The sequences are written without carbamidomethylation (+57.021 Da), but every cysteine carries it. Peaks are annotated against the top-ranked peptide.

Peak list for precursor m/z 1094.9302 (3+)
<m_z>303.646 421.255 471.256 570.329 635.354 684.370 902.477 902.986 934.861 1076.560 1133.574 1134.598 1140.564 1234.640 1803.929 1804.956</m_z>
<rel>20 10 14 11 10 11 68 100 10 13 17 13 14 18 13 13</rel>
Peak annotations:
ion	m/z
y3	421.255
y5	635.354
y10	1076.560
y11	1133.574
y12	1234.640
y17	1803.929
y17²⁺	902.477
b8	684.370
b14	1140.564
int LPPY	471.256
int PPYLV	570.329
y17²⁺ 13C	902.986
Top hit: AGIATAQAGGADGVLLLPPYLVTGPSSGLVDFVR [0.60]
Measured neutral mass: 3281.769 Da

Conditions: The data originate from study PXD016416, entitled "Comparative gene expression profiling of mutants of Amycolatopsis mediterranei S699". The origin of the sample is Amycolatopsis mediterranei S699. Sample conditions: material: cells. Protease: trypsin. Note that the instrument was Q Exactive.